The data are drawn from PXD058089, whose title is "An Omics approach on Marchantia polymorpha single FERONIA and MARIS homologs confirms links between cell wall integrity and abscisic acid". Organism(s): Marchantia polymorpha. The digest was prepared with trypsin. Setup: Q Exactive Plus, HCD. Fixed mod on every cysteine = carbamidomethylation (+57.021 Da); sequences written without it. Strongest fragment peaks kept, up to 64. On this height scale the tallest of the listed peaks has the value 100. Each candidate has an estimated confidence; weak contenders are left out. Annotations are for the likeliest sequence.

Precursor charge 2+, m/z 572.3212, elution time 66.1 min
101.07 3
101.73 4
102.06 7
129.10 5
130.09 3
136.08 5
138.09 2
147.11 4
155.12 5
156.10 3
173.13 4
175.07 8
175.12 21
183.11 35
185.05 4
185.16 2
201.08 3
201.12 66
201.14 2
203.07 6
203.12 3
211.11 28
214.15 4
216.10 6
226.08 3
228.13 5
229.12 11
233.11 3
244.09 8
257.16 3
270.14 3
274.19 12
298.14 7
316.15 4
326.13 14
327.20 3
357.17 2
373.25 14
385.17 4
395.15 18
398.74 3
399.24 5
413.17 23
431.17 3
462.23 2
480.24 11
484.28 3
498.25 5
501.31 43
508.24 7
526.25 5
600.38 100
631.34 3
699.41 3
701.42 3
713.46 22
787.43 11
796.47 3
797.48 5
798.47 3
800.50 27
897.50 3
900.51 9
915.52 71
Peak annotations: y1 at 175.12 | y2 at 274.19 | y3 at 373.25 | y4 at 501.31 | y5 at 600.38 | y6 at 713.46 | y7 at 800.50 | y8 at 915.52 | b2 at 229.12 | b4 at 431.17 | y2-17 at 257.16 | y4-17 at 484.28 | b2-18 at 211.11 | b3-18 at 326.13 | b4-18 at 413.17 | b5-18 at 526.25 | a1 at 102.06 | a2 at 201.12 | a3 at 316.15 | internal-DS-28 at 175.07 | internal-DS-18 at 185.05 | internal-DS at 203.07 | internal-VQ at 228.13 | internal-VQV at 327.20 | Q immonium at 101.07
Plausible peptides:
1) EVDSIVQVVR (confidence 0.99)
Chemical formula: C49H86N14O17
Monoisotopic mass: 1142.6295 Da
Matched intensity: 70%
Bond coverage: 8 of 9
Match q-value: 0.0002
Precursor neutral mass: 1142.628 Da